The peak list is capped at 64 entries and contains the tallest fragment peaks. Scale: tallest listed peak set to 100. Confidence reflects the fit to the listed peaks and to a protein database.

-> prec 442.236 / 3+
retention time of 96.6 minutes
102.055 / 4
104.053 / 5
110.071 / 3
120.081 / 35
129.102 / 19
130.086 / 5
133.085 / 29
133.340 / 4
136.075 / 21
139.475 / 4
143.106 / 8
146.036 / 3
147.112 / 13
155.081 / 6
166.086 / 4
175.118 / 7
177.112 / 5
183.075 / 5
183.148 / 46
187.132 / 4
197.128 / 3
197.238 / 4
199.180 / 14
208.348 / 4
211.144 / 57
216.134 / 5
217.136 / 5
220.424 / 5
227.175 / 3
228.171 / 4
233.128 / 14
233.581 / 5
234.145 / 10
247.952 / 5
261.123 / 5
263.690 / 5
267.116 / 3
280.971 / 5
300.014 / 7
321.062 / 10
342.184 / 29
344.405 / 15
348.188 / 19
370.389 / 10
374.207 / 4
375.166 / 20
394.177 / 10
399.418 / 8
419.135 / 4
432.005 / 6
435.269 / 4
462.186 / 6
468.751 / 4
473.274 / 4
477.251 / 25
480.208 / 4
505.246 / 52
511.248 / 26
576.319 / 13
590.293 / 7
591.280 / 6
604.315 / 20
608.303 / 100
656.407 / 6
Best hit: PIMYVLPYNSK (99%)
Elemental formula: C63H97N13O16S
Calculated monoisotopic mass: 1323.6897 Da
Share of listed intensity explained: 67%
Bonds covered: 9 of 10
Protein: Glycerol-3-phosphate acyltransferase (plsB, P58130)
Protein positions: 40-50
Labelled peaks: 104.053 M immonium; 129.102 y1-H2O; 130.086 y1-NH3; 136.075 Y immonium; 147.112 y1; 166.086 y3-NH3++; 183.148 a2; 211.144 b2; 216.134 y2-H2O; 233.128 int. PY-CO; 234.145 y2; 261.123 int. PY; 342.184 b3; 348.188 y3; 374.207 int. LPY; 375.166 int. PYN; 394.177 int. MYV; 473.274 int. YVLP; 477.251 a4; 505.246 b4; 511.248 y4; 576.319 a5; 590.293 y5-H2O; 591.280 y5-NH3; 604.315 b5; 608.303 y5

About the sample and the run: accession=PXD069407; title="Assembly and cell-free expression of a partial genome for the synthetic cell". Experimental condition: material: cell-free expression reaction (PURE system); time: 16 h at 37 °C; extract: tryptic digest. Proteins were digested with trypsin. The measurements were made on Q Exactive.